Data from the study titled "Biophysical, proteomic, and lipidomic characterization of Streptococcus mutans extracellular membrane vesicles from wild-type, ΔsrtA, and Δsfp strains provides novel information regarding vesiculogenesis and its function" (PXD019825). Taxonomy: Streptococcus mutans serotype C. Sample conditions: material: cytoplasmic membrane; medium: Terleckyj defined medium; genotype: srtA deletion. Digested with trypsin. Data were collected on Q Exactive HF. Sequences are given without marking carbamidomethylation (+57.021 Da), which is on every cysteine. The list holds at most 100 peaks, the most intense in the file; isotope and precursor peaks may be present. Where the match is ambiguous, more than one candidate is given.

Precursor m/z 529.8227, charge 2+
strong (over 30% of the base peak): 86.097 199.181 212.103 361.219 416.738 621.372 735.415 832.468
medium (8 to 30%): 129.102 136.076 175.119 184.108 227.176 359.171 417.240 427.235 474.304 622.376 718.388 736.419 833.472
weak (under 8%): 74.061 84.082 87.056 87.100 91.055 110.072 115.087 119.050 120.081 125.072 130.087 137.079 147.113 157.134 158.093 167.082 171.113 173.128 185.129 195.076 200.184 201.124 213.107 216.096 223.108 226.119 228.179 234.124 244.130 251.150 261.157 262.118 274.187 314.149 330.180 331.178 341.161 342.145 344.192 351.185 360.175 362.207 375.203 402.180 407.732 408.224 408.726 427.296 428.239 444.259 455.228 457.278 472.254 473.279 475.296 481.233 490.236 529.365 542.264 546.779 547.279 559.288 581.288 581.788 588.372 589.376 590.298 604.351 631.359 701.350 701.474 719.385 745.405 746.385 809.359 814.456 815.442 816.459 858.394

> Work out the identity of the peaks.
175.119 y1+ +R, 274.187 y2+ +V, 361.219 y3+ +S, 474.304 y4+ +I, 621.372 y5+ +F, 735.415 y6+ +N, 832.468 y7+ +P, 416.738 y7++, 473.279 y8++ +L, 227.176 b2+ +LL, 158.093 y1-NH3+, 344.192 y3-NH3+, 457.278 y4-NH3+, 604.351 y5-NH3+, 718.388 y6-NH3+, 814.456 y7-H2O+, 815.442 y7-NH3+, 407.732 y7-H2O++, 408.224 y7-NH3++, 199.181 a2+, 173.128 internal-IS-CO, 184.108 internal-PN-CO, 201.124 internal-IS, 212.103 internal-PN, 234.124 internal-NF-CO, 262.118 internal-NF, 359.171 internal-PNF, 375.203 internal-NFI, 472.254 internal-LPNF, 559.288 internal-PNFIS, 86.097 immonium L/I, 87.056 immonium N, 120.081 immonium F, 87.100 immonium L/I isotope, 200.184 a2+ isotope, 213.107 internal-PN isotope, 228.179 b2+ isotope, 360.175 internal-PNF isotope, 408.726 y7-NH3++ isotope, 417.240 y7++ isotope, 622.376 y5+ isotope, 719.385 y6-NH3+ isotope, 736.419 y6+ isotope, 833.472 y7+ isotope

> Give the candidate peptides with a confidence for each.
LLPNFISVR
Chance of being right: 99%

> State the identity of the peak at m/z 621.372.
The signal at m/z 621.372 corresponds to y5+, namely the last 5 residues (FISVR), charge 1+.

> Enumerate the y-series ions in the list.
y1, y2, y3, y4, y5, y6, y7 and y8.

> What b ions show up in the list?
b2.